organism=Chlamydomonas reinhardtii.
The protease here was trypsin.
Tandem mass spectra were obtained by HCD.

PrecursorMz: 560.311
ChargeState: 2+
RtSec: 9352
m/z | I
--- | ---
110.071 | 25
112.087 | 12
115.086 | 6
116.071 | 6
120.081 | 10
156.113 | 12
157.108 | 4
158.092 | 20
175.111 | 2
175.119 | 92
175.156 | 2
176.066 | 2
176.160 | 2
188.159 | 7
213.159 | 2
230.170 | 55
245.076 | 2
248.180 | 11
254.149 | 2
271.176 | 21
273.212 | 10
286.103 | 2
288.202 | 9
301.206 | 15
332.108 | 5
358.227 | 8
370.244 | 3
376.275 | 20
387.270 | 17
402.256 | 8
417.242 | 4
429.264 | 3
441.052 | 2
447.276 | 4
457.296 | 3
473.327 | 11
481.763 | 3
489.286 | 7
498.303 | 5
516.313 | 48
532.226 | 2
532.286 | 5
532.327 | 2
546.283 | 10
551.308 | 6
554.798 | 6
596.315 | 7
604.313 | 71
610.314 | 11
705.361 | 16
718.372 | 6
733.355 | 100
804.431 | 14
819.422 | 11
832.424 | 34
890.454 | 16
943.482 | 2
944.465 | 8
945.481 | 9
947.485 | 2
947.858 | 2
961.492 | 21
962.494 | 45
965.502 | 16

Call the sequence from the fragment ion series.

Neutral precursor mass: 1118.607 Da, from m/z 560.311 at charge 2+.

y series, read from the C-terminus, beginning at water plus a proton (19.018):
y1 175.119: +156.101 = R
y2 288.202: +113.083 = L/I
y3 387.270: +99.068 = V
y4 516.313: +129.043 = E
y6 718.372: +202.059 = a mass that would fit A + M, or D + S
y7 819.422: +101.050 = T
Difference between MH+ and the last y ion: 300.19 = A with the terminal +229.16

From a start of one proton (1.007), the b ions read from the N-terminal end:
b1 301.206: +300.199 = A with the terminal +229.16
b2 402.256: +101.050 = T
b3 489.286: +87.030 = S
b4 604.313: +115.027 = D
b5 733.355: +129.042 = E
b6 832.424: +99.069 = V
Last b ion to whole peptide (MH+, less water): 269.18 = a mass that would fit L/I + R

matched_peptide = [+229.1629]-ATSDEVLR; calculated_mass = 1118.613 Da. Caveat: nothing in these steps tells L from I.

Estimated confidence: fairly confident, 90%
Peak annotations:
112.087  imm R-NH3
157.108  y1-H2O
158.092  y1-NH3
175.119  y1
213.159  internal-VL
230.170  tag ion
245.076  internal-DE
271.176  y2-NH3
273.212  a1
288.202  y2
301.206  b1
332.108  internal-SDE
370.244  y3-NH3
387.270  y3
402.256  b2
489.286  b3
498.303  y4-H2O
516.313  y4
551.308  precursor-H2O++
604.313  b4
705.361  a5
718.372  y6
733.355  b5
804.431  a6
819.422  y7
832.424  b6